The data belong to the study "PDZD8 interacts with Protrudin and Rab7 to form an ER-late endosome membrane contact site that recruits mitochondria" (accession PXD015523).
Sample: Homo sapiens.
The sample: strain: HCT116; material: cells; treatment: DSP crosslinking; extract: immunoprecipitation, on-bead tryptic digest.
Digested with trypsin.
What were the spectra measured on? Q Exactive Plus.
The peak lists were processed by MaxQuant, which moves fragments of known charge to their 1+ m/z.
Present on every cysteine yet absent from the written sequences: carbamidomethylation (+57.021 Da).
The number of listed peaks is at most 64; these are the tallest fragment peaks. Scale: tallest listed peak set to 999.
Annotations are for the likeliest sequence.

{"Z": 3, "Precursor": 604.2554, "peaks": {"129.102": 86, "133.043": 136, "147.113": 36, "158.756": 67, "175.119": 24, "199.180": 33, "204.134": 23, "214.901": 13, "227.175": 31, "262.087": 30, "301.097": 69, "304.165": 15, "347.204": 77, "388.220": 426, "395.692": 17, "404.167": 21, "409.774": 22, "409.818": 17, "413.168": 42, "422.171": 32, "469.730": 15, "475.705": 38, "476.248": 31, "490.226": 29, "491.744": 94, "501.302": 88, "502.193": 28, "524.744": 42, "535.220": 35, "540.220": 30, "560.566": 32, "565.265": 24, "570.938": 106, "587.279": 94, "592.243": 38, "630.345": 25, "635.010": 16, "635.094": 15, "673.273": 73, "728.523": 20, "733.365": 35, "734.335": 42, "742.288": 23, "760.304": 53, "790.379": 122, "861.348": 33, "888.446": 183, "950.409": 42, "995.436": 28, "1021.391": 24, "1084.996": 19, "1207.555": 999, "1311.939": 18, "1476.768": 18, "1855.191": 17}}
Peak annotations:
| m/z | ion |
|---|---|
| 147.113 | y1 |
| 204.134 | y2 |
| 388.220 | y4 |
| 501.302 | y5 |
| 630.345 | y6 |
| 790.379 | y7 |
| 395.692 | y7++ |
| 950.409 | y8 |
| 475.705 | y8++ |
| 404.167 | b3 |
| 673.273 | b6 |
| 760.304 | b7 |
| 861.348 | b8 |
| 1021.391 | b9 |
| 129.102 | y1-H2O |
| 742.288 | b7-H2O |
| 422.171 | b8-H2O++ |
| 502.193 | b9-H2O++ |
| 133.043 | immonium C(cam) |
Best hit: SRCPDGSTCCELPSGK
Conf.: firm
Modifications: only the fixed ones; Formula: C69H115N23O28S3; Calculated monoisotopic mass: 1809.7444 Da; Error: -0.0 ppm; Matched intensity: 35%; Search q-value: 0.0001; Organism: Homo sapiens; Measured neutral mass: 1809.744 Da; Order not fixed by the main ion series: S1-C3, P4-G6, P13-S14